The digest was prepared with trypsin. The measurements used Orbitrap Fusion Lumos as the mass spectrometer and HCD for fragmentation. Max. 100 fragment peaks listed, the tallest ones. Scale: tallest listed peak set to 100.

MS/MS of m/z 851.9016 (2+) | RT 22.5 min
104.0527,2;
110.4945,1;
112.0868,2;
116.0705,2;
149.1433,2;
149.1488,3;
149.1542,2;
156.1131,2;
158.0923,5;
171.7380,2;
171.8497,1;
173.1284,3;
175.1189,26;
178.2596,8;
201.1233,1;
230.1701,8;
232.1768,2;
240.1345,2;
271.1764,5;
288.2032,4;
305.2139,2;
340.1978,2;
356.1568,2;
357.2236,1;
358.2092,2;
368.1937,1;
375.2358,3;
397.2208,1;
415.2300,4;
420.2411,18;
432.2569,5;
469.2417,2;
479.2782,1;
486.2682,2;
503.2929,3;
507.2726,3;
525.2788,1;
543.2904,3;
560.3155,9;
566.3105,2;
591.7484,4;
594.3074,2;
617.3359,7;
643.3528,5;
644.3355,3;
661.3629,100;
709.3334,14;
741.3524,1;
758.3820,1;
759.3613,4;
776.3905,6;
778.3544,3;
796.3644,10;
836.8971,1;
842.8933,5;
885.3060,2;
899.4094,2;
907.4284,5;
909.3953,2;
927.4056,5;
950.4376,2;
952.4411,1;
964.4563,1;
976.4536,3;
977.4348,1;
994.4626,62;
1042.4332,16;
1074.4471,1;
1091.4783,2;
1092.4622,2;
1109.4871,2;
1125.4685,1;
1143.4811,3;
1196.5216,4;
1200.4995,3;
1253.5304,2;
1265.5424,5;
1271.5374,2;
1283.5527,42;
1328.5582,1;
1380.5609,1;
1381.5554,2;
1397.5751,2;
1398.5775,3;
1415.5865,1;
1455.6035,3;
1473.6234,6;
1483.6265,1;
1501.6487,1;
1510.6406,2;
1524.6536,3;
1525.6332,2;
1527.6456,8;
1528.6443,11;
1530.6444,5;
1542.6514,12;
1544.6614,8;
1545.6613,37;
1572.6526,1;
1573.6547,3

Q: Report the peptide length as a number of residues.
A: Residue count: 14.

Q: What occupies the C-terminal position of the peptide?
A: Residue: arginine (R).

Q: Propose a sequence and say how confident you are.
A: (tmtpro)-DSSDSMDTGAGSIR - very strong

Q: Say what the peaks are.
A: 175.1189 y1, 288.2032 y2, 375.2358 y3, 432.2569 y4, 503.2929 y5, 560.3155 y6, 661.3629 y7, 776.3905 y8, 907.4284 y9, 994.4626 y10, 1109.4871 y11, 1196.5216 y12, 1283.5527 y13, 420.2411 b1, 507.2726 b2, 594.3074 b3, 709.3334 b4, 796.3644 b5, 927.4056 b6, 1042.4332 b7, 1143.4811 b8, 1200.4995 b9, 1271.5374 b10, 1328.5582 b11, 1415.5865 b12, 158.0923 y1-NH3, 271.1764 y2-NH3, 357.2236 y3-H2O, 358.2092 y3-NH3, 415.2300 y4-NH3, 486.2682 y5-NH3, 543.2904 y6-NH3, 643.3528 y7-H2O, 644.3355 y7-NH3, 758.3820 y8-H2O, 759.3613 y8-NH3, 976.4536 y10-H2O, 977.4348 y10-NH3, 1091.4783 y11-H2O, 1092.4622 y11-NH3, 1265.5424 y13-H2O, 778.3544 b5-H2O, 909.3953 b6-H2O, 1125.4685 b8-H2O, 1253.5304 b10-H2O, 1397.5751 b12-H2O, 479.2782 a2, 566.3105 a3, 899.4094 a6, 842.8933 precursor-H2O 2+, 173.1284 internal-SI-CO, 201.1233 internal-SI, 104.0527 imm. M, 112.0868 imm. R-NH3, 305.2139 cleaved tag

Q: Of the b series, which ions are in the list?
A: b1, b2, b3, b4, b5, b6, b7, b8, b9, b10, b11 and b12.